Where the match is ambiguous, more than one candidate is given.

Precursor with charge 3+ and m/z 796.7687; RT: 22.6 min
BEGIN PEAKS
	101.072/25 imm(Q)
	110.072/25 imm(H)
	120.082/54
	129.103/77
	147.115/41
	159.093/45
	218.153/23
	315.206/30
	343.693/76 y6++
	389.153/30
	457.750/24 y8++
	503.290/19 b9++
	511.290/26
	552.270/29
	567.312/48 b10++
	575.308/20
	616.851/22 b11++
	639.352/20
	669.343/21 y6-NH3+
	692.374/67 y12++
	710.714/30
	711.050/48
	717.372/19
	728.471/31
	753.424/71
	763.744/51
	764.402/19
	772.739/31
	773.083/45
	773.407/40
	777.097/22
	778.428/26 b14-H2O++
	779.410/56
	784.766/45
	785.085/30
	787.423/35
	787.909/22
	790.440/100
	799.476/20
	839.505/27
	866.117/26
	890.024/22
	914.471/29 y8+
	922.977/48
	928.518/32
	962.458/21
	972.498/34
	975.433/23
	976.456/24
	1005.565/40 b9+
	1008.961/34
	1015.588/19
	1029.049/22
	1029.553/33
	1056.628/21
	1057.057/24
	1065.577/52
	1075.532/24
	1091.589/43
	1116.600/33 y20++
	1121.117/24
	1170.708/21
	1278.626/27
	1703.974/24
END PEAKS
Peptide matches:
* RAIHALVEDQVLEVEPGRNSR (confidence 90%)
PTMs: none
Formula: C101H170N34O33
Calculated monoisotopic mass: 2387.2670 Da
Share of listed intensity explained: 21%
Bonds covered: 6 of 20
Species: Acididesulfobacillus acetoxydans
Precursor neutral mass: 2387.284 Da
Order taken from the database: A2-D9, L12-E13, V14-E15, P16-R21

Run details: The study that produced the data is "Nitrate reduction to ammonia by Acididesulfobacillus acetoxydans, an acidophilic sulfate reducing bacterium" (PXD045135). Source organism: Acididesulfobacillus acetoxydans. Conditions of this sample: strain: DSM 29876; material: cells; medium: anoxic basal medium with glycerol and yeast extract; time: mid-exponential phase; treatment: sulfate as electron acceptor (20 mM sulfate). The digestion used trypsin. The fragmentation method was HCD, and the measurements were made on Orbitrap Exploris 480.